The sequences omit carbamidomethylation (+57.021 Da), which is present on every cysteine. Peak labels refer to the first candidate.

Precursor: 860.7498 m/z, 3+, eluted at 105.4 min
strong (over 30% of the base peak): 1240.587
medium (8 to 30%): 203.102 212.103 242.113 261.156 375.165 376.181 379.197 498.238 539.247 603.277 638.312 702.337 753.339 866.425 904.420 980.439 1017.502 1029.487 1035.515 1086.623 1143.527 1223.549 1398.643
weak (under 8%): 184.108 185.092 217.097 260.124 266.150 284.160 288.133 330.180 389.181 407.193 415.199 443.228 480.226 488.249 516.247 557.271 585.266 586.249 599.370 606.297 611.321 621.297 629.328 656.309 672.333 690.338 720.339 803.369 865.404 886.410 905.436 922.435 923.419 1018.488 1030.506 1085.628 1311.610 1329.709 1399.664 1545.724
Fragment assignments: y2 +NK (261.156) | y3 +N(+0.98) (376.181) | y4 +Y (539.247) | y5 +V (638.312) | y6 +D (753.339) | y7 +L (866.425) | y8 +Y (1029.487) | y9 +N (1143.527) | y10 +P (1240.587) | y11 +A (1311.610) | y11++ (656.309) | y12 +S (1398.643) | y13 +F (1545.724) | b2 +TT (203.102) | b3 +G (260.124) | b4 +F (407.193) | b7 +PSV (690.338) | b9 +MT (922.435) | b10 +I (1035.515) | y5-NH3 (621.297) | y10-NH3 (1223.549) | b2-H2O (185.092) | b3-H2O (242.113) | b4-H2O (389.181) | b7-H2O (672.333) | b8-H2O (803.369) | b9-H2O (904.420) | b10-H2O (1017.502) | a4 (379.197) | int(PN-CO) (184.108) | int(PN) (212.103) | int(PSV-H2O) (266.150) | int(PSV) (284.160) | int(PNY) (375.165) | int(PSVM) (415.199) | int(PNYL) (488.249) | int(PSVMT) (516.247) | int(PNYLD) (603.277) | int(PSVMTI) (629.328)
Assignment: TTGFPSVMTIFSAPNYLDVYN(+0.98)NK
Confidence: 95%
Mods: deamidation on N21
Explained intensity: 76%
Cleavages seen: 17 of 22
From protein: Serine/threonine-protein phosphatase (SMACR_02648, A0A8S9A841)
Protein positions: 334-356
Taxon: Sordaria macrospora

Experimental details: Species of origin: Sordaria macrospora. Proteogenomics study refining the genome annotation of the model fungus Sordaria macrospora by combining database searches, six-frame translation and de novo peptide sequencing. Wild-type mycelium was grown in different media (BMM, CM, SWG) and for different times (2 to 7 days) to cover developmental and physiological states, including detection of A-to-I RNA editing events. Conditions of this sample: strain: R19027 (wild type); genotype: wild type; genome: PRJNA391581; material: mycelium; time: 7 days; medium: BMM liquid medium; method: trypsin digestion, pH 8. Cleavage enzyme: trypsin.